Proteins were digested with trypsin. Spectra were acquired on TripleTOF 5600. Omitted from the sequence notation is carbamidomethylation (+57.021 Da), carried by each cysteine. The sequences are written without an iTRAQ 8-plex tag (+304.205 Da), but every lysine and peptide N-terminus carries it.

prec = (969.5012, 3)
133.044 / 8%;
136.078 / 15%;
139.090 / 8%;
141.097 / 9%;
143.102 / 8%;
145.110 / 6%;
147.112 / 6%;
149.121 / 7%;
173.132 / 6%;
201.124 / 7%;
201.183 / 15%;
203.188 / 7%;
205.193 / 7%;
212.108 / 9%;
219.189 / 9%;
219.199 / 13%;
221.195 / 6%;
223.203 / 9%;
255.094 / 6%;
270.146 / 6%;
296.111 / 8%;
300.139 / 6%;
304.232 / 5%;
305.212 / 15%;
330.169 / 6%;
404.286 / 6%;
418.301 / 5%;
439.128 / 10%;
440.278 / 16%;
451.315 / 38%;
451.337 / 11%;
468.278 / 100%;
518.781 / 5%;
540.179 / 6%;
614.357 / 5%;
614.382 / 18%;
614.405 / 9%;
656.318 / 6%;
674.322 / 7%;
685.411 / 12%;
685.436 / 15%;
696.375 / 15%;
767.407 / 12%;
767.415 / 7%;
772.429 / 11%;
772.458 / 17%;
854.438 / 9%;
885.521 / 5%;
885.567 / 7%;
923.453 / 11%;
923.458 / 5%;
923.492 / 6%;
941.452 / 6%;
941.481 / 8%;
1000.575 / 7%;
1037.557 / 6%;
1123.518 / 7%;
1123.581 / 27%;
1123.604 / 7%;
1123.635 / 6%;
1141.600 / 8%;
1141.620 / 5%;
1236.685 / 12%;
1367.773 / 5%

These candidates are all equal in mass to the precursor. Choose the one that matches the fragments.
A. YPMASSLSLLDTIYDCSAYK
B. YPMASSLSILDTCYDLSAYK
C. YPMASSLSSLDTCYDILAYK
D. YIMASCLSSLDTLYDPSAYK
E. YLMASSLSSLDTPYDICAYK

Choose B, YPMASSLSILDTCYDLSAYK. How many b and y ions does each candidate match? 11 for A, 13 for B, 9 for C, 5 for D and 4 for E.

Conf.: high
Matched peaks:
b1 468.28
y1 451.32
b8-H2O 1123.58
y2 614.38
y4 772.46
a1 440.28
intact tag 305.21
b3 696.38
imm. Y 136.08
y3 685.41
b4 767.41
b9-H2O 1236.69
int CYD 439.13
b5 854.44
b6 941.48
imm. C(cam) 133.04
b8 1141.60
y6 1000.58
int SL 201.12
int LDT 330.17
int DTCY 540.18
int PMA 300.14
y5 885.52
b6-H2O 923.46
b10 1367.77